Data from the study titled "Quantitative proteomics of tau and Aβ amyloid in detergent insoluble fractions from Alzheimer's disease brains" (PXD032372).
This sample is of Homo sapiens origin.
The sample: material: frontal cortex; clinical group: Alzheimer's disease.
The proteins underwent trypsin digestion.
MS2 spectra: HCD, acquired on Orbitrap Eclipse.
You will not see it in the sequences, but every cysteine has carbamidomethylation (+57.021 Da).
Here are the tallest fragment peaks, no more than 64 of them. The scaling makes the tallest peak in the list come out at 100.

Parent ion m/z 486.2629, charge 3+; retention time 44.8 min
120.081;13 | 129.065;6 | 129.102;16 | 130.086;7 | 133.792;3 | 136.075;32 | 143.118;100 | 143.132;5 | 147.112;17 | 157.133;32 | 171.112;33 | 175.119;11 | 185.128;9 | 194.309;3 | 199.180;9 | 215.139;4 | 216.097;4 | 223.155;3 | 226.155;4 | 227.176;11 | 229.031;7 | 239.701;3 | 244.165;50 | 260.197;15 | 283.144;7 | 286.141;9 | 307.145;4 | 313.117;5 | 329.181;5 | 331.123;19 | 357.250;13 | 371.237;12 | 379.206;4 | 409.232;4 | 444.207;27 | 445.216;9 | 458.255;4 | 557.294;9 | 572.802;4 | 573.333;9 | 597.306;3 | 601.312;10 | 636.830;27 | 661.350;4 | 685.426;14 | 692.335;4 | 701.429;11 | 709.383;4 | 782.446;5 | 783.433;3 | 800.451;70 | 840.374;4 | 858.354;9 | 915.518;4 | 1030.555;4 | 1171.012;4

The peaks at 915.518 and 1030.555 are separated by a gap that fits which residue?
The spacing comes out at 115.037. That corresponds to aspartate (D), residue mass 115.027.

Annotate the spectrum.
157.133 = a2, 636.830 = y12++, 701.429 = y6, 175.119 = y1, 601.312 = y11++, 573.333 = y5, 185.128 = b2, 1030.555 = y9, 572.802 = y10++, 915.518 = y8

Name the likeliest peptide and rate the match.
AIAGNDDVKDAIVR (very strong)